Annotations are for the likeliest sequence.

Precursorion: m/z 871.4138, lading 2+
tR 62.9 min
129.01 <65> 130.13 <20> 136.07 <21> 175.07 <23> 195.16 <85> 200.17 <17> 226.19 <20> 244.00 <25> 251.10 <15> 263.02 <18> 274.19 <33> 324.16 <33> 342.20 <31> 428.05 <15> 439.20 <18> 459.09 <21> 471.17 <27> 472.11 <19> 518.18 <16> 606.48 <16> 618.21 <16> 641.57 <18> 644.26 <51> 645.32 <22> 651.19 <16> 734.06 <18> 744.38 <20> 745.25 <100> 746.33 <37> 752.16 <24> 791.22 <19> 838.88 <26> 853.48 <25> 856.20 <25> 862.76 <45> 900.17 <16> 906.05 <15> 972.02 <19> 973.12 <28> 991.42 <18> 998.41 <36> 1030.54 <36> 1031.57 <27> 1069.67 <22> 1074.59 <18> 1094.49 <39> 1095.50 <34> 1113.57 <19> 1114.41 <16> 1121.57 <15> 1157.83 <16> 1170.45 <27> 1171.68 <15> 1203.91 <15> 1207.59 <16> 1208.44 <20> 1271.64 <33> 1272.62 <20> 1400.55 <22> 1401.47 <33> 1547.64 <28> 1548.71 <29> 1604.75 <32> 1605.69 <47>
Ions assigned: {"y1 +R": 175.07, "y2 +V": 274.19, "y8": 998.41, "y9 +D": 1113.57, "y10 +G": 1170.45, "y11 +T": 1271.64, "y12 +E": 1400.55, "y13 +F": 1547.64, "y14 +G": 1604.75, "b2 +HG": 195.16, "b3 +F": 342.20, "b4 +E": 471.17, "b7 +TGD": 744.38, "b3-H2O": 324.16, "precursor-H2O(2+)": 862.76, "y9 iso1": 1114.41, "y11 iso1": 1272.62, "y13 iso1": 1548.71}
Assignment: HGFETGDFVTFTEVR
Probability correct: 0.99
Matched intensity: 33%; Backbone bonds with an ion: 9 of 14; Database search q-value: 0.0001; Observed mass: 1740.813 Da

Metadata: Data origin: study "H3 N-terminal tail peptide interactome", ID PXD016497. The sample was prepared from Xenopus laevis. Sample details: material: egg extract; extract: biotinylated H3.3 N-terminal tail peptide pull-down, streptavidin beads. Protease for the digest: trypsin. Setup: Orbitrap Fusion, HCD. Fragment m/z values are accurate only to about 0.5.